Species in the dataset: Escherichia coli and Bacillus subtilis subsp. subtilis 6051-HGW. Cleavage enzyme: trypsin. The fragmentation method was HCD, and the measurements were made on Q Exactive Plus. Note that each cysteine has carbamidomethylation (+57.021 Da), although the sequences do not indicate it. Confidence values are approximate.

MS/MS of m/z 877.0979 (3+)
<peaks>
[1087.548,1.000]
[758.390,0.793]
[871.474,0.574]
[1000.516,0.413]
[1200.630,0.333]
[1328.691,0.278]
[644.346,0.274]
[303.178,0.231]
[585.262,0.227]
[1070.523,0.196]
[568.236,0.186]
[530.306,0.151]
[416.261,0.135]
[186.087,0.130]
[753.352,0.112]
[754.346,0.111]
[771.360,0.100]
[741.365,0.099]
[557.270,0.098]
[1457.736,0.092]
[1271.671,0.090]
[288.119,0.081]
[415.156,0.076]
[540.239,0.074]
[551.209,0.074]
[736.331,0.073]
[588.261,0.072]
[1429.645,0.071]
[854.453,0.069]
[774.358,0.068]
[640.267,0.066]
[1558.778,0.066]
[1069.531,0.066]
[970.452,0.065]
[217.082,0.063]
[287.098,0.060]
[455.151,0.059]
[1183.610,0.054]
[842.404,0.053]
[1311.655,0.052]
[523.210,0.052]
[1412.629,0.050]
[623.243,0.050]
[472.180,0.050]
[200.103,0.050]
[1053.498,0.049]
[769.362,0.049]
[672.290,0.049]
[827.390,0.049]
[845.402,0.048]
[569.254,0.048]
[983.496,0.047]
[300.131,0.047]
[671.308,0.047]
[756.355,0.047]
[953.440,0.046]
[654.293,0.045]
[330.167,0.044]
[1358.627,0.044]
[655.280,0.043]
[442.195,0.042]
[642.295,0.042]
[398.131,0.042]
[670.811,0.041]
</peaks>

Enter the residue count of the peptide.
The peptide is 25 residues long.

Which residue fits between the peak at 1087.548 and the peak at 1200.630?
The residue matching the gap of 113.082 is leucine or isoleucine (L/I), residue mass 113.084.

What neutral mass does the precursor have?
By the relation M = (m/z − 1.00728) × 3, M is 2628.272 Da.

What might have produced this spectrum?
- NANDGISVAQTTEGALSEINNNLQR, probability 0.99

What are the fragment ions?
y2 +QR (303.18); y3 +L (416.26); y4 +N (530.31); y5 +N (644.35); y6 +N (758.39); y7 +I (871.47); y8 +E (1000.52); y9 +S (1087.55); y10 +L (1200.63); y11 +A (1271.67); y12 +G (1328.69); y13 +E (1457.74); y14 +T (1558.78); b2 +NA (186.09); b3 +N (300.13); b4 +D (415.16); b5 +G (472.18); b6 +I (585.26); b7 +S (672.29); b8 +V (771.36); b9 +A (842.40); b10 +Q (970.45); b14 (1358.63); b15 +A (1429.65); y6-NH3 (741.37); y7-NH3 (854.45); y8-NH3 (983.50); y9-H2O (1069.53); y9-NH3 (1070.52); y10-NH3 (1183.61); y12-NH3 (1311.66); b4-NH3 (398.13); b5-NH3 (455.15); b6-NH3 (568.24); b8-H2O (753.35); b10-NH3 (953.44); b11-H2O (1053.50); b15-NH3 (1412.63); a6 (557.27); internal AQ (200.10); internal SE (217.08); internal NDG (287.10); internal TEG (288.12); internal LSE (330.17)

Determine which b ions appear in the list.
b2, b3, b4, b5, b6, b7, b8, b9, b10, b14 and b15.

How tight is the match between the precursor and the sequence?
That is an error of -0.8 ppm, since the calculated m/z is 877.0986.

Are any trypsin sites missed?
Missed cleavages: none.